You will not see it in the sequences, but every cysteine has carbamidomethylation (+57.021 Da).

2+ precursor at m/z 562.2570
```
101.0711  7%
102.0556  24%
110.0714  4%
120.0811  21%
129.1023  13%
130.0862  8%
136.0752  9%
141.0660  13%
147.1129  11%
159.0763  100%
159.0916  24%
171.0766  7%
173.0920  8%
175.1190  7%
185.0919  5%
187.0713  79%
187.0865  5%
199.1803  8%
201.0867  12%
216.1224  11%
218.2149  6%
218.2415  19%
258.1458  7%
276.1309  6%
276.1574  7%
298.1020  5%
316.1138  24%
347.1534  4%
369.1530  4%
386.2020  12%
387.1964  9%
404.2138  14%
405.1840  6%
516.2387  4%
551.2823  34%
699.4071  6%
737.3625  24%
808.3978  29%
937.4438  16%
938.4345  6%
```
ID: DAEAWFQEK [0.99]
Modifications: none
Chemical formula: C51H70N12O17
Calculated monoisotopic mass: 1122.4982 Da
Matched intensity: 77%
Bond coverage: 7 of 8
Fragment annotation:
mz,ion
101.07,immonium Q
102.06,immonium E
120.08,immonium F
129.10,y1-18
130.09,y1-17
147.11,y1
159.08,a2
159.09,immonium W
173.09,AE-28 internal
187.07,b2
201.09,AE internal
258.15,y2-18
276.16,y2
298.10,b3-18
316.11,b3
386.20,y3-18
404.21,y3
551.28,y4
737.36,y5
808.40,y6
937.44,y7

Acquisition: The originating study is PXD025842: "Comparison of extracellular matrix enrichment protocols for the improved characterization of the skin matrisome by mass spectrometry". Organism(s): Mus musculus. Experimental condition: material: back skin; extract: enzymatic decellularization (phospholipase A2). The proteins underwent trypsin digestion. The data come from Q Exactive HF.